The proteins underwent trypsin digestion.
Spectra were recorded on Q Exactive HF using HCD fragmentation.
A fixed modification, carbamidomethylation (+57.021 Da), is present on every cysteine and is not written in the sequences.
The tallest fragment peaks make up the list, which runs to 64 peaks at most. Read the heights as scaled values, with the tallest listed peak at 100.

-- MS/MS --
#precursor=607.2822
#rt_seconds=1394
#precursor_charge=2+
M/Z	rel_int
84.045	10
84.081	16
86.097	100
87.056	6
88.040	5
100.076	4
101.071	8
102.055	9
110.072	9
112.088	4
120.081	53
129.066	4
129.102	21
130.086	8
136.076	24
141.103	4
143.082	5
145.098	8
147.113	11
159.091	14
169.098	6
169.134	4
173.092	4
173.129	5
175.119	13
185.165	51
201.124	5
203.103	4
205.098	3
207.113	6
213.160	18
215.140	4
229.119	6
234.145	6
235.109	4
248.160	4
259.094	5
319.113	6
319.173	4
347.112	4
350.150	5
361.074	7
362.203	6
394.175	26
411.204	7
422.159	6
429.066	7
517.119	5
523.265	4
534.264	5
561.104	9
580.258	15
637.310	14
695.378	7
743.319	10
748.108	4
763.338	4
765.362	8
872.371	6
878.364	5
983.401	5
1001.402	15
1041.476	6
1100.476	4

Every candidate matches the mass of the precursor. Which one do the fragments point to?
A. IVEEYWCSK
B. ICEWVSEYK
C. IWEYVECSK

Candidate A. b and y ions with a match: 9 for A, 2 for B and 4 for C.

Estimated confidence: near certain
Fragment assignments: 86.097 (imm. L/I) | 185.165 (a2) | 394.175 (y3) | 136.076 (imm. Y) | 129.102 (y1-H2O) | 213.160 (b2) | 84.081 (imm. K-NH3) | 1001.402 (y7) | 580.258 (y4) | 159.091 (imm. W) | 147.113 (y1) | 743.319 (y5) | 84.045 (imm. E-H2O) | 102.055 (imm. E) | 130.086 (y1-NH3) | 422.159 (int EEY) | 872.371 (y6) | 229.119 (int VE) | 234.145 (y2) | 201.124 (int VE-CO) | 259.094 (int EE) | 983.401 (y7-H2O) | 350.150 (int YW) | 1100.476 (y8)